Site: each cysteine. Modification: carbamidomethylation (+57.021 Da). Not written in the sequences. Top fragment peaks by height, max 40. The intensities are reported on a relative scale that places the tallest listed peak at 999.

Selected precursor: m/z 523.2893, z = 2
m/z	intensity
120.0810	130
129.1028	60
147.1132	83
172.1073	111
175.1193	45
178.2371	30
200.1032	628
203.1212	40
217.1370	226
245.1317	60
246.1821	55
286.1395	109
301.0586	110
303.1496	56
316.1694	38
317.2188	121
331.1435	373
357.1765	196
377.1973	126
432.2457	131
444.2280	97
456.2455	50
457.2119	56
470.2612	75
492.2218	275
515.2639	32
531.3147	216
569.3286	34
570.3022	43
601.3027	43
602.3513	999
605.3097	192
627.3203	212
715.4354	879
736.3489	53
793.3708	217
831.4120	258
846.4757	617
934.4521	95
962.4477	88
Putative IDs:
1. (+43.01)-GVMLAVDAVK [tentative]
2. (+43.01)-GVMIAVDAVK [tentative]
Observed mass: 1044.564 Da
Labelled peaks for the leading candidate:
120.0810	130	?
129.1028	60	y_1-H2O
147.1132	83	y_1
172.1073	111	a_2
175.1193	45	?
178.2371	30	?
200.1032	628	b_2
203.1212	40	?
217.1370	226	ML-CO internal
245.1317	60	ML internal
246.1821	55	y_2
286.1395	109	AVD internal
301.0586	110	?
303.1496	56	a_3
316.1694	38	MLA internal
317.2188	121	y_3
331.1435	373	b_3
357.1765	196	AVDA internal
377.1973	126	?
432.2457	131	y_4
444.2280	97	b_4
456.2455	50	?
457.2119	56	?
470.2612	75	?
492.2218	275	?
515.2639	32	b_5
531.3147	216	y_5
569.3286	34	?
570.3022	43	?
601.3027	43	?
602.3513	999	y_6
605.3097	192	?
627.3203	212	?
715.4354	879	y_7
736.3489	53	?
793.3708	217	?
831.4120	258	?
846.4757	617	y_8
934.4521	95	?
962.4477	88	?

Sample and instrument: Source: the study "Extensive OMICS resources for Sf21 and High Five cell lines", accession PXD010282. Organisms in this study: Spodoptera frugiperda and Trichoplusia ni. Recorded for this sample: strain: High Five; material: cells; extract: tryptic peptides, high pH reversed-phase prefractionated; method: MaxQuant Andromeda peak list, HCD FTMS. Digestion of the proteins employed trypsin. Note that fragments of known charge are reported as if singly charged.